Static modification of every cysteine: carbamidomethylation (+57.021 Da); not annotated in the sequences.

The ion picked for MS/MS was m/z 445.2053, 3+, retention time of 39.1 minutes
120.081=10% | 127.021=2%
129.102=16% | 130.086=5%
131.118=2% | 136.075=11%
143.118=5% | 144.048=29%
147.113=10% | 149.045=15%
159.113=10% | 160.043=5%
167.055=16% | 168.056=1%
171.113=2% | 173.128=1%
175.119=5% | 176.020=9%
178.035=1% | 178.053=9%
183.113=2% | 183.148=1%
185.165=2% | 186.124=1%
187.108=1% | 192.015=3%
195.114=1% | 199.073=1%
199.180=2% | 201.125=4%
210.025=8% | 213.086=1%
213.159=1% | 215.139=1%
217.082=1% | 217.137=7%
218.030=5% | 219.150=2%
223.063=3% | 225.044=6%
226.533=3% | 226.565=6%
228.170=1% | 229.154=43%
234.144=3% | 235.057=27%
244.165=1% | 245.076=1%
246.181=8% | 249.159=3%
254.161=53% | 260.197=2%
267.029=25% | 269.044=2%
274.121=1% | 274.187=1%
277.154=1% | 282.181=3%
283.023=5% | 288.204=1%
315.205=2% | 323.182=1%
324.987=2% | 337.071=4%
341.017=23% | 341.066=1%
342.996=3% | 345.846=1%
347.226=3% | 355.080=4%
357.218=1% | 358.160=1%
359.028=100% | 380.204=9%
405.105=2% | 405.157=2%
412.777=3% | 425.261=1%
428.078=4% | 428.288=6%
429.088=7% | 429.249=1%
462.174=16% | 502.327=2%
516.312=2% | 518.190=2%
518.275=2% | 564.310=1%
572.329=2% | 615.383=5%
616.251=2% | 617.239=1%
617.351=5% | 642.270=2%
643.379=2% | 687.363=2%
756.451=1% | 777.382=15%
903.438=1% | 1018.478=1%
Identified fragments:
  175.119 y1
  288.204 y2
  425.261 y3
  572.329 y4
  687.363 y5
  903.438 y7
  1018.478 y8
  187.108 b2
  159.113 a2
  120.081 Imm-F
Potential peptides:
- SVEDSEDFHLR - fairly high
Modified residues: none; Calculated mass: 1332.5946 Da; Mass error: -0.4 ppm; Matched intensity: 5%; Bond coverage: 8 of 10; Protein: Diguanylate cyclase (GGDEF) domain-containing protein (Ferpe_0784, H9UBK8); Location: 360-370

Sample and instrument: The origin of the sample is Fervidobacterium pennivorans DSM 9078. The sample: strain: DSM 9078; genome: CP003260. Digestion enzyme: trypsin. The instrument used was Orbitrap Exploris 480.